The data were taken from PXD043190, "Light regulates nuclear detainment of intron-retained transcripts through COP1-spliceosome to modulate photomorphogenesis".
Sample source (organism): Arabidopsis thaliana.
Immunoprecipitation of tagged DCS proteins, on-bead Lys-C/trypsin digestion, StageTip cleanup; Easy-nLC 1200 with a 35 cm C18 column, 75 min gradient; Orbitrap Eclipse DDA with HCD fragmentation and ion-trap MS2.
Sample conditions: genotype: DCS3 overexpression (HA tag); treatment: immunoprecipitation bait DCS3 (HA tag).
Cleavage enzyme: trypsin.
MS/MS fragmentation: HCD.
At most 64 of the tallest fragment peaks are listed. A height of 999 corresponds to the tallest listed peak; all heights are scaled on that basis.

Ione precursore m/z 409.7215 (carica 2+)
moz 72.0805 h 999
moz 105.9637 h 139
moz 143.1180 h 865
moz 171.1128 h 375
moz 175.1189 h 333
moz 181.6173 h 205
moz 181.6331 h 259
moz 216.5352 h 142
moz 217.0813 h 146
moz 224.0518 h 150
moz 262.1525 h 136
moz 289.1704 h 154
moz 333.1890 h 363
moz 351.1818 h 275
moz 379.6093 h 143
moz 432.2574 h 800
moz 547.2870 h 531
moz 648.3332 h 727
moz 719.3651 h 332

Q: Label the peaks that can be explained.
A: 72.0805 = Imm-V, 143.1180 = a2, 171.1128 = b2, 175.1189 = y1, 217.0813 = internal-TD, 262.1525 = y2, 333.1890 = y3, 351.1818 = y7-H2O++, 432.2574 = y4, 547.2870 = y5, 648.3332 = y6, 719.3651 = y7

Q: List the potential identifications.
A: {"VATDVASR": "firm, 99%"}

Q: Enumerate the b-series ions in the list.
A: b2.

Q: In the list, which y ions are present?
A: y1, y2, y3, y4, y5, y6 and y7.

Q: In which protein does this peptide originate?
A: DEAD-box ATP-dependent RNA helicase 3, chloroplastic (RH3, Q8L7S8), residues 405 to 412; the same sequence is also encoded elsewhere (other genes: 3).

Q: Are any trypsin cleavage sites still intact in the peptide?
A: Missed sites: 0.